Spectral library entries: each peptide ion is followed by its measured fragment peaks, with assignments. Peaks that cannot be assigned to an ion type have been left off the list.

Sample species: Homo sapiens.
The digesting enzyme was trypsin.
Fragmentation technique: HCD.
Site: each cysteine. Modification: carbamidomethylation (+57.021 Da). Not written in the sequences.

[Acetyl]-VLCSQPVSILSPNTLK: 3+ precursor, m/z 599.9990
  972.571  6401 y9
  772.457  5503 y7
  659.373  7983 y6
  630.290  3364 b5
  612.281  2181 b5-H2O
  572.340  10000 y5
  415.201  6880 b3
  376.129  5078 CSQ internal
  361.245  1685 y3
  358.118  3010 CSQ-H2O internal
  313.150  3943 SQP internal
  295.141  2189 SQP-H2O internal
  284.162  2073 PVS internal
  266.149  3726 PVS-H2O internal
  260.197  2612 y2
  255.170  4980 b2
  237.160  5273 b2-H2O
  227.176  7324 a2
  212.103  2678 PN internal
  201.124  2998 SI internal
  197.128  3823 PV internal
  173.129  3430 SI-CO internal
  169.134  8823 PV-CO internal
  147.113  5181 y1
  133.043  3408 Imm-C(cam)
  130.086  3098 y1-NH3
  129.102  4949 y1-H2O
  114.092  3691 a1
  101.071  1882 Imm-Q
P(correct): 99%